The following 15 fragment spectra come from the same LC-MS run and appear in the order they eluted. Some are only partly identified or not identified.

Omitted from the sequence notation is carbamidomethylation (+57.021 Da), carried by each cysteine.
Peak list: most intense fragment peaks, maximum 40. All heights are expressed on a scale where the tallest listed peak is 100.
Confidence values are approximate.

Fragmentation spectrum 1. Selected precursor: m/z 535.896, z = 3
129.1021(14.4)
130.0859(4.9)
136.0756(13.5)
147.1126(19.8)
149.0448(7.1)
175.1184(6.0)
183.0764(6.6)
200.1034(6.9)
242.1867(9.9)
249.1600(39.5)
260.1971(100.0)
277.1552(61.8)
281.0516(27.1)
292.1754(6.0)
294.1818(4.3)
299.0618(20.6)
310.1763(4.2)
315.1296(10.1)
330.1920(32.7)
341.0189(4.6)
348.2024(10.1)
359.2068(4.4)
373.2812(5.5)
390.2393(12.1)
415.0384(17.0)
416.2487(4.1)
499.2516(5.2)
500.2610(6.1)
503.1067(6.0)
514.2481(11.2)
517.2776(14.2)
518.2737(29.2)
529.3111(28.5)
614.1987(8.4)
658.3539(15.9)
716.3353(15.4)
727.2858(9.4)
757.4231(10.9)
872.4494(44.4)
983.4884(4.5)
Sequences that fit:
1. HCGSGDLYGGNEPSR, 90%
Residues the ladder does not order: H1-D6, G9-E12, P13-S14
Peak annotations:
imm. Y: 136.0756
y(1): 175.1184
y(3): 359.2068
b(6): 614.1987
y(7): 716.3353
b(7): 727.2858
Further peaks fit a co-eluting peptide: AQDVEPSAVR [z=2] - b(2) 200.1034, b(3) 315.1296, y(5) 529.3111, y(6) 658.3539, y(7) 757.4231, y(8) 872.4494

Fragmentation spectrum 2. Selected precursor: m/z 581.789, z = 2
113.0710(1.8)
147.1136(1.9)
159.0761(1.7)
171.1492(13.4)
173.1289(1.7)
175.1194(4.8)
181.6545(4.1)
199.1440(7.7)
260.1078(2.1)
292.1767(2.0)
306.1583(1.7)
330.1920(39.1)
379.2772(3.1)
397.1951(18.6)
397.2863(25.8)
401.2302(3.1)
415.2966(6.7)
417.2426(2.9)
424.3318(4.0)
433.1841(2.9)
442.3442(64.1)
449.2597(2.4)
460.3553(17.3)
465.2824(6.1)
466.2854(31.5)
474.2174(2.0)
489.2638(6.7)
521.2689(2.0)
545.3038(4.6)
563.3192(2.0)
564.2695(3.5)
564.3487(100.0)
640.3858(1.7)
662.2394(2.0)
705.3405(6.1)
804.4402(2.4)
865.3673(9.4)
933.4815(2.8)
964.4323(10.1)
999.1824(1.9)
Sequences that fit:
1. VVVCCGAGGVGK, 90%
Residues the ladder does not order: G6-A7, G8-G11
Peak annotations:
y(1): 147.1136
a(2): 171.1492
b(2): 199.1440
y(5): 417.2426
y(9)++: 433.1841
y(7): 545.3038
y(8): 705.3405
y(9): 865.3673
y(10): 964.4323

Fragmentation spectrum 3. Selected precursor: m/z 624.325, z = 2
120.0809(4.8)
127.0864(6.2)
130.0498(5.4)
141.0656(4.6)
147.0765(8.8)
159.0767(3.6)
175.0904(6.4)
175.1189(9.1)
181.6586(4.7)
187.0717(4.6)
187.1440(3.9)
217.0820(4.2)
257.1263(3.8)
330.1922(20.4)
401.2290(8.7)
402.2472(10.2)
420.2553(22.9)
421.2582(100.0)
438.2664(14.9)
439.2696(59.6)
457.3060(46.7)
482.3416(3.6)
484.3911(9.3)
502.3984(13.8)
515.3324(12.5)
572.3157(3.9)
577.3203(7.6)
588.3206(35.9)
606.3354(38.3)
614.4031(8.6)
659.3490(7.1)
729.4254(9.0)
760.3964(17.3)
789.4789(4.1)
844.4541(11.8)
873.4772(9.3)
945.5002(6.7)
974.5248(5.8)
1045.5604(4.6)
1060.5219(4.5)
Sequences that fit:
1. AMATLTSAQTPR, 90%
Residues the ladder does not order: A1-M2, A8-P11
Peak annotations:
a(2): 175.0904
y(1): 175.1189
y(5): 572.3157
y(6): 659.3490
y(7): 760.3964
y(8): 873.4772
y(9): 974.5248
y(10): 1045.5604
Further peaks fit a co-eluting peptide: ADDTDDVILNR [z=2] - b(2) 187.0717, y(3) 402.2472, y(4) 515.3324, y(6) 729.4254, y(7) 844.4541, y(8) 945.5002, y(9) 1060.5219

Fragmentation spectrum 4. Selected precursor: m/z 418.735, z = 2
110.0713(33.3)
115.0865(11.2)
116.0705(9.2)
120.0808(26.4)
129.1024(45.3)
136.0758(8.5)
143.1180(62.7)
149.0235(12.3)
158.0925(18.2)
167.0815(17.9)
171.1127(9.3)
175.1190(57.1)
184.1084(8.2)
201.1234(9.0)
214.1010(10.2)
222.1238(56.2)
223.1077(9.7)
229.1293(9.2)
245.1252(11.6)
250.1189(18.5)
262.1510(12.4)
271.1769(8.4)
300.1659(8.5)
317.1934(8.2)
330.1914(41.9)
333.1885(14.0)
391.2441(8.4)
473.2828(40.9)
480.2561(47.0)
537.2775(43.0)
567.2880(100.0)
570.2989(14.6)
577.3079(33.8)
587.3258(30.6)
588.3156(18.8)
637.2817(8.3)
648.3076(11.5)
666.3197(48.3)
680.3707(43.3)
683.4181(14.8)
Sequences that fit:
1. GVISYAAR, 99%
Residues the ladder does not order: G1-V2
Peak annotations:
a(2): 129.1024
imm. Y: 136.0758
y(1)-NH3: 158.0925
y(1): 175.1190
y(2)-NH3: 229.1293
y(3)-NH3: 300.1659
y(3): 317.1934
y(4): 480.2561
y(5): 567.2880
y(6): 680.3707

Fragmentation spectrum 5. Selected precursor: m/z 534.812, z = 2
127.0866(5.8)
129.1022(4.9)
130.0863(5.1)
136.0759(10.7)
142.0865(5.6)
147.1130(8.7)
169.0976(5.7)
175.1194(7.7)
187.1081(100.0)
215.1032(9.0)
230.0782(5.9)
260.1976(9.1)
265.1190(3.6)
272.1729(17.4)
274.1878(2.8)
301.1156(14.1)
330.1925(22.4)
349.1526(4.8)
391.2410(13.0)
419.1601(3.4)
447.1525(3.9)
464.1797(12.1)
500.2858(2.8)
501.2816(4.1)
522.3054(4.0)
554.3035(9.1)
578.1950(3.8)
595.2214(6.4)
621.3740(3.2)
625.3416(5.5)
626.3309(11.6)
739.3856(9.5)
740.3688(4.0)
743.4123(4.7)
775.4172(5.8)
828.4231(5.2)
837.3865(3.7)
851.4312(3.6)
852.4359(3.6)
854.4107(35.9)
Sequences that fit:
1. AALAVAATAGPR, 90%
Residues the ladder does not order: A1-A7, T8-G10
Peak annotations:
y(1): 175.1194
y(2): 272.1729
y(5): 501.2816
y(6)-H2O: 554.3035
y(7)-H2O: 625.3416
y(7)-NH3: 626.3309

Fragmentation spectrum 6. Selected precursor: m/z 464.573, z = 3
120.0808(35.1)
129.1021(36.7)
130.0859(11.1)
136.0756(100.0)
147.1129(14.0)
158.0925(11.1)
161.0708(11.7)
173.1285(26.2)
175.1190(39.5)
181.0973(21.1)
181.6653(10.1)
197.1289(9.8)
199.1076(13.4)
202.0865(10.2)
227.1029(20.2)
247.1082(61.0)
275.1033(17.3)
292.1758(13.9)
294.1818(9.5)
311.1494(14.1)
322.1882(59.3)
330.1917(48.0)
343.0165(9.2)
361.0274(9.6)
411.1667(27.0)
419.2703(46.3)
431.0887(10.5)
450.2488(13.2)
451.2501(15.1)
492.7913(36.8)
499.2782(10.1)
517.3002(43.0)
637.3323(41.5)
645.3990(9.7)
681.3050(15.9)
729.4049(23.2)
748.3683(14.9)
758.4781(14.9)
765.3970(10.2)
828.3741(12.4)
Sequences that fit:
1. EYDPELKPATTK, 90%
Residues the ladder does not order: E1-D3, P4-E5, P8-T11
Peak annotations:
y(1)-H2O: 129.1021
y(1)-NH3: 130.0859
imm. Y: 136.0756
y(1): 147.1129
b(2)-H2O: 275.1033
y(9)++: 492.7913
y(5): 517.3002
y(6): 645.3990
y(7): 758.4781

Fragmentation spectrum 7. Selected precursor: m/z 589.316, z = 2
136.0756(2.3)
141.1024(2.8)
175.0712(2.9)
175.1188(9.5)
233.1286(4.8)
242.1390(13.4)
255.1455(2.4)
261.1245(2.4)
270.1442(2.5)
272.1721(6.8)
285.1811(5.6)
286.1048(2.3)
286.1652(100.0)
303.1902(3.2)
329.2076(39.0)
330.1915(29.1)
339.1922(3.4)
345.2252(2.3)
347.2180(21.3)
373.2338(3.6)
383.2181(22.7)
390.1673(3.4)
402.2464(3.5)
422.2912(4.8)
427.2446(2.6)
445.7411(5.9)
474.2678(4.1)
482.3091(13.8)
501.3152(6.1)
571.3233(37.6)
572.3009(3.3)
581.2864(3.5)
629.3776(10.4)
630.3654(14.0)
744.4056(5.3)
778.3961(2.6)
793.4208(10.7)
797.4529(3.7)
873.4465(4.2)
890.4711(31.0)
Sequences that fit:
1. SSIPYEVGVAR, 99%
Residues the ladder does not order: Y5-E6, V9-A10
Peak annotations:
imm. Y: 136.0756
b(2): 175.0712
y(1): 175.1188
b(3)-H2O: 270.1442
y(3): 345.2252
internal PYE: 390.1673
y(4): 402.2464
y(8)++: 445.7411
y(5): 501.3152
y(7): 793.4208
y(8)-NH3: 873.4465
y(8): 890.4711

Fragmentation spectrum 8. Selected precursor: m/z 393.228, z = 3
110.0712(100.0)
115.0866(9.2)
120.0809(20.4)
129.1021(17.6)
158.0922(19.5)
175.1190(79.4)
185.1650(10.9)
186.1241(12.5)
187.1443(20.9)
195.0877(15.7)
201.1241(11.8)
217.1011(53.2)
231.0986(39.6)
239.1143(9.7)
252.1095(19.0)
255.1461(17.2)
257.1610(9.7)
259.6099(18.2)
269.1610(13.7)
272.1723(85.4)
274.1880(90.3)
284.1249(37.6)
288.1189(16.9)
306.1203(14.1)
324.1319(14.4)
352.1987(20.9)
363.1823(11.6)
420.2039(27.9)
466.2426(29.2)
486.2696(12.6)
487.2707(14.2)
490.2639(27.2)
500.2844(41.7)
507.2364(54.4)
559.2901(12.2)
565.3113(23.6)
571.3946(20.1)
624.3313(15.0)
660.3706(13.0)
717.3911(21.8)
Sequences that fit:
1. TIHNVLVEPR, 99%
Residues the ladder does not order: T1-H3, V7-E8
Peak annotations:
imm. H: 110.0712
y(1)-NH3: 158.0922
y(1): 175.1190
a(2): 187.1443
internal HN: 252.1095
y(2)-NH3: 255.1461
y(2): 272.1723
b(3): 352.1987
b(4): 466.2426
y(4): 500.2844
b(5): 565.3113

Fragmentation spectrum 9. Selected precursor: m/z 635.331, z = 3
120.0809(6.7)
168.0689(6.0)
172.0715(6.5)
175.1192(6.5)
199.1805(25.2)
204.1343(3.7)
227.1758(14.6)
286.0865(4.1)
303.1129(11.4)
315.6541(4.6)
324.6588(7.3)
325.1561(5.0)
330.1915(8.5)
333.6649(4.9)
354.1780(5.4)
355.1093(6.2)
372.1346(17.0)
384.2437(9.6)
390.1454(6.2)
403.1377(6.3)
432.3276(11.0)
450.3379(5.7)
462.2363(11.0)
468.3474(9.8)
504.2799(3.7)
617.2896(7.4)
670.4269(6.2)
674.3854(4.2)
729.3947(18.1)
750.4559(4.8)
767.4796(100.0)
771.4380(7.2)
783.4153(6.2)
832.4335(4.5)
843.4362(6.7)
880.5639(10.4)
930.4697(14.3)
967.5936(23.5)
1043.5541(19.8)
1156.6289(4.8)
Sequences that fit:
1. GGISAFVVEADSPGITVER, 60%
Peak annotations:
imm. F: 120.0809
y(1): 175.1192
y(4): 504.2799
y(6): 674.3854
y(7): 771.4380
Further peaks fit a co-eluting peptide: NGMSIPPALTLR [z=2] - b(2) 172.0715, b(3) 303.1129, b(4) 390.1454, y(6) 670.4269, y(7) 767.4796, y(8) 880.5639, y(9) 967.5936

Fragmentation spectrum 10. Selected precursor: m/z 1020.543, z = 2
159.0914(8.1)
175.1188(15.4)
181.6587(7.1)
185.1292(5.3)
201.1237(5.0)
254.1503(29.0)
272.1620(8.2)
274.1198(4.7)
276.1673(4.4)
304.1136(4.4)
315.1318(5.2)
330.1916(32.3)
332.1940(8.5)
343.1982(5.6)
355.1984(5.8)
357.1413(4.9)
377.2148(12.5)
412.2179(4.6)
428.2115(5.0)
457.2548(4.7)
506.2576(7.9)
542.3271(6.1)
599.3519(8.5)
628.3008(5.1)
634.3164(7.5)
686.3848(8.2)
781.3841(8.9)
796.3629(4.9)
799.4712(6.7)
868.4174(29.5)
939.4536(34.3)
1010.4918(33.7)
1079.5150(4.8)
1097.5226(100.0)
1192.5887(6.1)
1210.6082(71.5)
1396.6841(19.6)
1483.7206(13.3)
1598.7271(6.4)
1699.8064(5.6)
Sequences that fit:
1. LGEQLCAGDVVVLSGPLGAGK, 90%
Residues the ladder does not order: L1-Q4, L5-V12, P16-L17, G18-K21
Peak annotations:
a(3): 272.1620
y(4): 332.1940
b(4): 428.2115
y(6): 542.3271
y(7): 599.3519
y(8): 686.3848
y(9): 799.4712
Further peaks fit a co-eluting peptide: ASLATDSWLSAASFQETTR [z=2] - y(1) 175.1188, y(2) 276.1673, b(4) 343.1982, y(3) 377.2148, y(4) 506.2576, y(5) 634.3164, y(6) 781.3841, y(7) 868.4174, y(8) 939.4536, y(9) 1010.4918, y(10) 1097.5226, y(11) 1210.6082, y(12) 1396.6841, y(13) 1483.7206, y(15) 1699.8064

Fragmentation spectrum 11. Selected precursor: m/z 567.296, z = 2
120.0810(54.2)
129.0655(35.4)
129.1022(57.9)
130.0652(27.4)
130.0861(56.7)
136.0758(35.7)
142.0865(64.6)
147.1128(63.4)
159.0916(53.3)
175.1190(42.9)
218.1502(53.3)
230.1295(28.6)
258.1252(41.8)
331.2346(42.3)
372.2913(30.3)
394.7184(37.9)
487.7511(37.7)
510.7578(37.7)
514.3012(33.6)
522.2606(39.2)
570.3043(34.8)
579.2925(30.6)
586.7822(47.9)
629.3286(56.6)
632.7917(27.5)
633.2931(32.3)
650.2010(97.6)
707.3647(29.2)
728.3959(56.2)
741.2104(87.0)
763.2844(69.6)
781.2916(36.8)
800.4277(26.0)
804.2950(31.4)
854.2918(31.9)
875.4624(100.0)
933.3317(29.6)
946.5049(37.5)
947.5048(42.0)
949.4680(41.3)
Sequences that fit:
1. LAGNAHFTFR, 90%
Residues the ladder does not order: G3-A5, F7-F9
Peak annotations:
imm. F: 120.0810
y(1): 175.1190
y(9)++: 510.7578
y(4): 570.3043
y(5): 707.3647
y(8): 949.4680
Further peaks fit a co-eluting peptide: WAFVDEIPR [z=2] - b(2) 258.1252, y(4) 514.3012, y(5) 629.3286, y(6) 728.3959, y(7) 875.4624, y(8) 946.5049

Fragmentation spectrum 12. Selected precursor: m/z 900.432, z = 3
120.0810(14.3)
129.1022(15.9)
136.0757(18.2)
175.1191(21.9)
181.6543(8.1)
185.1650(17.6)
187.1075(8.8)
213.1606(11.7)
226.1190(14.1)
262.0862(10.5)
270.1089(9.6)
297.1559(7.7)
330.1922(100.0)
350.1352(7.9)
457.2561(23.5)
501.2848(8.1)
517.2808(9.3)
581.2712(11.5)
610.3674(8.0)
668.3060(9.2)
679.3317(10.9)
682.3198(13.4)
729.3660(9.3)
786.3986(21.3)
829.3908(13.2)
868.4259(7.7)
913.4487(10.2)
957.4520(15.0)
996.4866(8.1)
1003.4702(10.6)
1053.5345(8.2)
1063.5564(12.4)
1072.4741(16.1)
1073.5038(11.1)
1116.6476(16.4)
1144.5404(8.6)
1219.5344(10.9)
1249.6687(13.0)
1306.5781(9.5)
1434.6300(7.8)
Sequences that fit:
1. MAQPGDTVLLAPAGASFDQFTGYADR, 90%
Residues the ladder does not order: M1-L9, L10-A13, G14-A15, G22-D25
Peak annotations:
imm. F: 120.0810
imm. Y: 136.0757
y(1): 175.1191
internal PAG: 226.1190
internal PGD: 270.1089
internal AQP: 297.1559
internal SFD: 350.1352
y(5): 581.2712
y(6): 682.3198
y(7): 829.3908
b(9): 913.4487
y(8): 957.4520
y(9): 1072.4741
y(10): 1219.5344
y(11): 1306.5781
y(13): 1434.6300

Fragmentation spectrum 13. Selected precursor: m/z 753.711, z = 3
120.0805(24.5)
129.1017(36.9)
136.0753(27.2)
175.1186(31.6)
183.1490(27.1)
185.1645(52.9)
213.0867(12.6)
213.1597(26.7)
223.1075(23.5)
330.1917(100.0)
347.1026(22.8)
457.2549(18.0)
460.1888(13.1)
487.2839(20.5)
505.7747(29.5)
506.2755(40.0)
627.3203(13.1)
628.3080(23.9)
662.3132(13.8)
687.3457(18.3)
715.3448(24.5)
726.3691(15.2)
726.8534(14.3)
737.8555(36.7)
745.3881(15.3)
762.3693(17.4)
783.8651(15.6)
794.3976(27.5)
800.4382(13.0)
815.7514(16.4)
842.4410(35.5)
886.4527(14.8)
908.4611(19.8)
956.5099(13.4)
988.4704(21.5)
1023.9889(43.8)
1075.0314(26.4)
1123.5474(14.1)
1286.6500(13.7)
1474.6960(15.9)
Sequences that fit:
1. LVACDLIGMGASDKLSPSGPDR, 99%
Residues the ladder does not order: L1-V2, C4-L6, G10-D13, K14-L15, P17-S18, G19-D21
Peak annotations:
y(1): 175.1186
a(2): 185.1645
b(2): 213.1597
internal ACD: 347.1026
internal ACDL: 460.1888
y(6): 628.3080
y(7): 715.3448
y(15)++: 737.8555
y(16)++: 794.3976
b(8): 842.4410
b(18)++: 908.4611
y(9): 956.5099
y(19)++: 988.4704
y(20)++: 1023.9889
y(13): 1286.6500
y(15): 1474.6960

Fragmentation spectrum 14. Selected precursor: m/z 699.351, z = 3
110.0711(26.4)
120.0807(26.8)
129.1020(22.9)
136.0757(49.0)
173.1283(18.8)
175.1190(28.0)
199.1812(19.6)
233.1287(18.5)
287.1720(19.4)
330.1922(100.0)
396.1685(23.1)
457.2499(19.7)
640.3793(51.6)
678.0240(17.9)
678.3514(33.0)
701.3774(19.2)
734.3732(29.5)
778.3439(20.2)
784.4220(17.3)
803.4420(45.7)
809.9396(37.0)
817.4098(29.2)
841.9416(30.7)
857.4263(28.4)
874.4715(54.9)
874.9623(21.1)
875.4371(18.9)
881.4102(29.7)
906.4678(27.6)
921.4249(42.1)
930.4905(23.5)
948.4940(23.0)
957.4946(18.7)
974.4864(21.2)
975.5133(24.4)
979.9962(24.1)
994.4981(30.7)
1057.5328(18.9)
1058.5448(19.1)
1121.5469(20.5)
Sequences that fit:
1. HFEPAQPGRPTM(ox)SAVDAIR, 90%
Residues the ladder does not order: P4-A14, V15-I18
Peak annotations:
imm. H: 110.0711
imm. F: 120.0807
y(1): 175.1190
y(5)++: 287.1720
b(3)-H2O: 396.1685
prec-CH4SO+++: 678.0240
y(16)-CH4SO++: 809.9396
y(16)++: 841.9416
y(17)++: 906.4678
y(18)++: 979.9962
y(10)-H2O: 1058.5448

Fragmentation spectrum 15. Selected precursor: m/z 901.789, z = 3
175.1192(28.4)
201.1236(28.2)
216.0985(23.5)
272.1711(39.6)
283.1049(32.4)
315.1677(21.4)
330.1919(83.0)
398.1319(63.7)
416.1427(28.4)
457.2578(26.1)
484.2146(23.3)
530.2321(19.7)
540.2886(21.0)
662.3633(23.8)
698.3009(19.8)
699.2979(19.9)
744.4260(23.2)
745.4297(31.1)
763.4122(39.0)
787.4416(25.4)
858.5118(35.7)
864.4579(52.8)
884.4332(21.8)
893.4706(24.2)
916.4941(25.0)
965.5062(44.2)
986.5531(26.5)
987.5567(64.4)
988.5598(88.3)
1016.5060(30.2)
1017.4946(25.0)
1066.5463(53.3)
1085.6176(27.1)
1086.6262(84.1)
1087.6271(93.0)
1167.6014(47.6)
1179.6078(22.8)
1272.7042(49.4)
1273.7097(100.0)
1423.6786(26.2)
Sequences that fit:
1. SSVLVVHGDDGLDELTTTTTSTIWR, 90%
Residues the ladder does not order: S1-L12, D13-E14, S21-W24
Peak annotations:
y(1): 175.1192
y(3)-NH3: 457.2578
y(5): 662.3633
y(6): 763.4122
y(7): 864.4579
y(8): 965.5062
y(9): 1066.5463
y(10): 1167.6014
b(12): 1179.6078
b(14): 1423.6786
Further peaks fit a co-eluting peptide: EGNDLWVELAEANVLK [z=2] - b(4) 416.1427, y(7) 744.4260, y(9) 986.5531, y(10) 1085.6176

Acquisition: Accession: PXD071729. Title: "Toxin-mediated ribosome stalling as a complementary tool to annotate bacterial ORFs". The sample was prepared from Mycobacterium tuberculosis H37Rv. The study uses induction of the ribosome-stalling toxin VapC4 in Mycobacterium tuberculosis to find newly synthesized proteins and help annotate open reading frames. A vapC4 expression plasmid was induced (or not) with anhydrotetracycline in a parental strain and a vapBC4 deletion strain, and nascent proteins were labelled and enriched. Enzymatic digestion was performed using trypsin. Instrument used: Orbitrap Eclipse.